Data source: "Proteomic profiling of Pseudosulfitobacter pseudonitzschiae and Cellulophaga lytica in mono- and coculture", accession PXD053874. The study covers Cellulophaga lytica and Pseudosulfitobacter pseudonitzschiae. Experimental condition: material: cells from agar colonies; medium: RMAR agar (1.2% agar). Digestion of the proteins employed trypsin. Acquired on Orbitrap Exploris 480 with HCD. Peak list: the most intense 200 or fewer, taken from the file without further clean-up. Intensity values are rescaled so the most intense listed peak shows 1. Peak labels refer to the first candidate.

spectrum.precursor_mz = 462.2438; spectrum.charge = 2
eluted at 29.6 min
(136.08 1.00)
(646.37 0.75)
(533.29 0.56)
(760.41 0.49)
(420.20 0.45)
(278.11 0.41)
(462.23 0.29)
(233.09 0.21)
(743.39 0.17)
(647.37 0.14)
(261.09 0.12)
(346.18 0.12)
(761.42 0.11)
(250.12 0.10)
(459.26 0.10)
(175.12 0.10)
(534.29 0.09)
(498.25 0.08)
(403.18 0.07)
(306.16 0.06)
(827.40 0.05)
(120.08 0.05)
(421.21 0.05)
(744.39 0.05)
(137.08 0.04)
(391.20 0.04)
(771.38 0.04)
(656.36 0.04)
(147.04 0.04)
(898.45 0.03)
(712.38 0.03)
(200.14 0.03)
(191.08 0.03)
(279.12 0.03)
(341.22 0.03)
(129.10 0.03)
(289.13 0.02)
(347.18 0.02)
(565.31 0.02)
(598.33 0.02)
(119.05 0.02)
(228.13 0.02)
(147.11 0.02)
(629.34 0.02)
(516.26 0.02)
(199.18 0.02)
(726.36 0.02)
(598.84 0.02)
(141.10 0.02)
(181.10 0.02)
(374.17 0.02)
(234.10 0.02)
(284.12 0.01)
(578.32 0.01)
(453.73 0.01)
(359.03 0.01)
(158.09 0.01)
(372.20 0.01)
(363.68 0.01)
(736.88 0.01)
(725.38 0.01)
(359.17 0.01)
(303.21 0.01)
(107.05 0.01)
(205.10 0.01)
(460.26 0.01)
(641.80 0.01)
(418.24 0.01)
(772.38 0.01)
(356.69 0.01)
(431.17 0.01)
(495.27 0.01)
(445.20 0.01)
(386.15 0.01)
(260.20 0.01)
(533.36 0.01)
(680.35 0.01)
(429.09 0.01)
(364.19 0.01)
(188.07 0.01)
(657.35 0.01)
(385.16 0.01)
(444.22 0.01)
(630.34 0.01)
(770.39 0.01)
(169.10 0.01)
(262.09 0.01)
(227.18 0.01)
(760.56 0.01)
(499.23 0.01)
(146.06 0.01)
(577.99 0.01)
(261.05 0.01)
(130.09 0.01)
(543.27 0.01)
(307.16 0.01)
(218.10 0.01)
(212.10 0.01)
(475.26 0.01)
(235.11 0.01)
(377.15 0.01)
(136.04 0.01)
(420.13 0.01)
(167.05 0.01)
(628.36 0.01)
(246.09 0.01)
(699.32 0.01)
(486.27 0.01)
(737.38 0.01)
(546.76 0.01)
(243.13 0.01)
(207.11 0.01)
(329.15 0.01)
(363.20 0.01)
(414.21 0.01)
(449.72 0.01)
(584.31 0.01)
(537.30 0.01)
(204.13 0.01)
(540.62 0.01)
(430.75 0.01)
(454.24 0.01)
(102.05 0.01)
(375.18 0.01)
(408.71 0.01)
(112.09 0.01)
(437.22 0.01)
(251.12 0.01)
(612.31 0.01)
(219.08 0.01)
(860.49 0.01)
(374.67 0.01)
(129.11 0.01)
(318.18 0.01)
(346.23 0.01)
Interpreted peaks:
112.09 → immonium R-NH3
129.11 → immonium R
136.08 → immonium Y
137.08 → immonium Y isotope
158.09 → y1-NH3
175.12 → y1
199.18 → int(LL-CO)
200.14 → int(NL-CO)
218.10 → int(NM-CO)
227.18 → int(LL)
228.13 → int(NL)
246.09 → int(NM)
250.12 → a2
251.12 → a2 isotope
261.09 → b2-NH3
262.09 → b2-NH3 isotope
278.11 → b2
279.12 → b2 isotope
289.13 → y2-NH3
306.16 → y2
307.16 → y2 isotope
341.22 → int(NLL)
363.20 → a3
372.20 → y6-NH3^2+
374.17 → b3-NH3
391.20 → b3
403.18 → y3-NH3
420.20 → y3
421.21 → y3 isotope
453.73 → parent-NH3^2+
486.27 → b4-H2O
516.26 → y4-NH3
533.29 → y4
534.29 → y4 isotope
629.34 → y5-NH3
630.34 → y5-NH3 isotope
646.37 → y5
647.37 → y5 isotope
743.39 → y6-NH3
744.39 → y6-NH3 isotope
760.41 → y6
761.42 → y6 isotope
Rank 1: YNLLNMR (confident)
Modified residues: none | Calculated monoisotopic mass: 922.4695 Da | Intensity explained: 72% | Bonds covered: 6 of 6 | Precursor neutral mass: 922.473 Da | Residues whose order the peaks leave open: none
Probably co-isolated: NYNPADFFDRK/3 at m/z 462.89, with y1 147.11, y2 303.21, y3 418.24, y4 565.31, y5 712.38, y6 827.40, y7 898.45